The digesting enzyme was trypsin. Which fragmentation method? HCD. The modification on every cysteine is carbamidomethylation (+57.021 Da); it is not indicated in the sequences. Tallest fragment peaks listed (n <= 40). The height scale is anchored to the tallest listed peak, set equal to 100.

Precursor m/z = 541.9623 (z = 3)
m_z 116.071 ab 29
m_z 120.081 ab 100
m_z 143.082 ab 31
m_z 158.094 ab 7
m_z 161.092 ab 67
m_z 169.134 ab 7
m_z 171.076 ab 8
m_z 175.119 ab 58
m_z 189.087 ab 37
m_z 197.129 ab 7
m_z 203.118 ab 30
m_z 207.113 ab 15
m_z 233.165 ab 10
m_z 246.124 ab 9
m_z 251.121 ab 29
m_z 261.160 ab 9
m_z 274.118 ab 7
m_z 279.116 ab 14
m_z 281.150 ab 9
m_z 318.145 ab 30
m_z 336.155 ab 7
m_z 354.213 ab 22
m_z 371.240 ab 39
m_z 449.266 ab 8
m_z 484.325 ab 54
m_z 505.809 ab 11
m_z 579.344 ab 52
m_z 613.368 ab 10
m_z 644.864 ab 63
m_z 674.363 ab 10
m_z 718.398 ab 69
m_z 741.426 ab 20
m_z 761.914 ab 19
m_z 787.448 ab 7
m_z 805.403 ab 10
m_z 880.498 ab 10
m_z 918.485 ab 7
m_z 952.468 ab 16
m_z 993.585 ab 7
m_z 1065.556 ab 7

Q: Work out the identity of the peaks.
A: y_1+ +R (175.119), y_3+ +PV (371.240), y_4+ +L (484.325), y_5+ +E (613.368), y_6+ +Q (741.426), y_7++ +R (449.266), y_8++ +L (505.809), y_9++ +F (579.344), y_10++ +M (644.864), y_11++ +F (718.398), y_12++ +S (761.914), b_2+ +TS (189.087), b_3+ +F (336.155), y_1-NH3+ (158.094), y_3-NH3+ (354.213), y_7-NH3+ (880.498), y_8-NH3+ (993.585), b_2-H2O+ (171.076), b_3-H2O+ (318.145), a_2+ (161.092), PV-CO internal (169.134), PV internal (197.129), FL-CO internal (233.165), FM-CO internal (251.121), FL internal (261.160), FM internal (279.116), F immonium (120.081)

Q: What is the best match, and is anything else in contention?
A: TSFMFLRQELPVR [99%]

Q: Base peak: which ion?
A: For m/z 120.081, the assignment is F immonium: the immonium ion of phenylalanine.

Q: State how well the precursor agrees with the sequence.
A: The computed m/z is 541.9607; the error is therefore +2.9 ppm.